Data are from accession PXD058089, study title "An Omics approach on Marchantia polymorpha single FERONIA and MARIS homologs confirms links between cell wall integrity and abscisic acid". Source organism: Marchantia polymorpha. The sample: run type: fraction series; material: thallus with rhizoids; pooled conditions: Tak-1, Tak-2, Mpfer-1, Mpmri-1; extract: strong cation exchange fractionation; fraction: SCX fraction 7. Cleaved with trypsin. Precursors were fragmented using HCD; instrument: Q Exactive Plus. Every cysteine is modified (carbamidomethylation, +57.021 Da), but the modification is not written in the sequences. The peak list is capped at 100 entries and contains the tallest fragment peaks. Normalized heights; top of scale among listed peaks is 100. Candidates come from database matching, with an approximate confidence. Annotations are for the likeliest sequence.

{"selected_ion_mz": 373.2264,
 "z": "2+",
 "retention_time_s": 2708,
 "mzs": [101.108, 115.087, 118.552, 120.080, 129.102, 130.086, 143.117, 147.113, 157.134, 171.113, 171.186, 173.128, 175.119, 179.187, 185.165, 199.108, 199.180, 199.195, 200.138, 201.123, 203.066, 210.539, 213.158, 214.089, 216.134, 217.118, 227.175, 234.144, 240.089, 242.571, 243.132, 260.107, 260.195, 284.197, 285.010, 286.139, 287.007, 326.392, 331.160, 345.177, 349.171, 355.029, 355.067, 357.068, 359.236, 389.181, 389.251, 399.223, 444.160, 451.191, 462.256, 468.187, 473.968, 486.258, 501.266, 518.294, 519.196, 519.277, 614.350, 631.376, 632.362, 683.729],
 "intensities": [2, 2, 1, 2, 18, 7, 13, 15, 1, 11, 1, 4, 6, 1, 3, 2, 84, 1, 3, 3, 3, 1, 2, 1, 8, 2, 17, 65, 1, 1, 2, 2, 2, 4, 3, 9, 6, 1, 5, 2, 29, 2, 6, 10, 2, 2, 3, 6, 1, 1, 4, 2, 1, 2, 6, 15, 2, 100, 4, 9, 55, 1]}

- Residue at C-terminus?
  The residue is lysine (K).

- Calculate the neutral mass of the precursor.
  The m/z less the proton mass (1.00728), all multiplied by 2, is 744.438 Da.

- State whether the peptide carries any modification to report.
  No reportable modification.

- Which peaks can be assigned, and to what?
  101.108,immonium K
129.102,y1-H2O
130.086,y1-NH3
143.117,internal LG-CO
147.113,y1
171.113,internal LG
199.180,a2
203.066,internal DS
216.134,y2-H2O
217.118,y2-NH3
227.175,b2
234.144,y2
284.197,b3
286.139,internal GID
331.160,y3-H2O
349.171,y3
399.223,internal LGID
462.256,y4
501.266,y5-H2O
519.277,y5
614.350,y6-H2O
632.362,y6

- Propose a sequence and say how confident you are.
  ILGIDSK - very high

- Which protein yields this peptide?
  Glutamate dehydrogenase (AXG93_4080s1010, A0A176VW80), residues 17 to 23.

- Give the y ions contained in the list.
  y1, y2, y3, y4, y5 and y6.

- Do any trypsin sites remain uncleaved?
  No missed cleavages.